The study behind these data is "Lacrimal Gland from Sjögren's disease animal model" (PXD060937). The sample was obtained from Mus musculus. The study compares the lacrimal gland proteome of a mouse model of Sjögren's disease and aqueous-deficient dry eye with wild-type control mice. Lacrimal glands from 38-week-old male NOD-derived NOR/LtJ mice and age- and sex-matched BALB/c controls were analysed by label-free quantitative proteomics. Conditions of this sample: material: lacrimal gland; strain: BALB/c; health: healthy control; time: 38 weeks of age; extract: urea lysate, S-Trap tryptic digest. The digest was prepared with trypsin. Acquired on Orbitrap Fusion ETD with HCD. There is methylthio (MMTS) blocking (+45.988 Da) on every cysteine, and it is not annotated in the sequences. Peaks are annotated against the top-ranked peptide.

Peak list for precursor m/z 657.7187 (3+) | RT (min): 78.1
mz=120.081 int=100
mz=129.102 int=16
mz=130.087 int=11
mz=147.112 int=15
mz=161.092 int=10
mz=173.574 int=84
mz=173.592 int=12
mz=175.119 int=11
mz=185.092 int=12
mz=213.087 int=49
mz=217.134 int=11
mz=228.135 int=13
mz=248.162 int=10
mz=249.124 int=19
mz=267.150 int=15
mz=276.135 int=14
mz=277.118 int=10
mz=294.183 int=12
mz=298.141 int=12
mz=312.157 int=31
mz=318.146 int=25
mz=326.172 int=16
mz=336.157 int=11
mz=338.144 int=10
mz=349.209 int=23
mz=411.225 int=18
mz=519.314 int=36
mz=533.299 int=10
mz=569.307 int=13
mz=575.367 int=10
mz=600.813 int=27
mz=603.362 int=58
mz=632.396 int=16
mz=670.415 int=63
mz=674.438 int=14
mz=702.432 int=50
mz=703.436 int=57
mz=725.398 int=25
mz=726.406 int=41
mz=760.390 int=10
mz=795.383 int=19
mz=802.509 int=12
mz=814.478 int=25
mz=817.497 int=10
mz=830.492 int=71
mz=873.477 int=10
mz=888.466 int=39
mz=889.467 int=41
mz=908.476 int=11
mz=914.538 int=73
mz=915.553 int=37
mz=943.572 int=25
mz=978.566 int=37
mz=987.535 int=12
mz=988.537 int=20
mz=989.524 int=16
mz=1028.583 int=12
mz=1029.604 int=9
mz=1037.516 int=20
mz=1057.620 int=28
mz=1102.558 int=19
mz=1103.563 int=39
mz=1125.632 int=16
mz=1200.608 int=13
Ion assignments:
| m/z | ion |
|---|---|
| 147.112 | y1 |
| 670.415 | y6 |
| 914.538 | y8 |
| 1028.583 | y9 |
| 603.362 | b5 |
| 702.432 | b6 |
| 830.492 | b7 |
| 943.572 | b8 |
| 1057.620 | b9 |
| 129.102 | y1-H2O |
| 130.087 | y1-NH3 |
| 575.367 | a5 |
| 674.438 | a6 |
| 298.141 | int. PAE |
| 411.225 | int. PAEL |
| 120.081 | imm. F |
Proposed sequence: RFLSVVQLNPFPAELIK
Assignment confidence: 99%
Mods: none; Mass error: -0.5 ppm; Protein match: Prominin-2 (Prom2, Q3UUY6); Protein positions: 69-85; Organism: Mus musculus; Order taken from the database: R1-V5, P10-F11, P12-I16
Probably co-isolated: LPDVYGVFQFK/2 at m/z 656.85, with y2 294.183, b3 326.172, y4 569.307, y6 725.398, y7 888.466, y8 987.535, y9 1102.558